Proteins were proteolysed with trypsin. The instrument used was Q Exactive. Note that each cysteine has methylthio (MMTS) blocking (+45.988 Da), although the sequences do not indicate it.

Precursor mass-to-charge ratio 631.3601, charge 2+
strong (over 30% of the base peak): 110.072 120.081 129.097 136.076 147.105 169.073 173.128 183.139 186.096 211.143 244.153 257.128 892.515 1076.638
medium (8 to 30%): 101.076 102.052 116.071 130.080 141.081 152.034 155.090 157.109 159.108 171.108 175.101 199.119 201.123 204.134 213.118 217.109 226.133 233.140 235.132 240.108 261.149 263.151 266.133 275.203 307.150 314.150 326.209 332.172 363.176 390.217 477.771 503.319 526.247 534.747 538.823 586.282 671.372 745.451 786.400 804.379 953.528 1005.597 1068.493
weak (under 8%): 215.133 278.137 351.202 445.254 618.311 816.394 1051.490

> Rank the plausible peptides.
GQALFLELDKK (prob. 0.99)

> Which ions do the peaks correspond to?
F immonium at 120.081; b3 at 257.128; y4 at 503.319; y9 2+ at 538.823; y6 at 745.451; y7 at 892.515; y8 at 1005.597; y9 at 1076.638

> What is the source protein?
M23 family metallopeptidase (E7M96_01500, A0A5Z1V8H1), residues 25 to 35 (other genes whose proteins hold it: 37).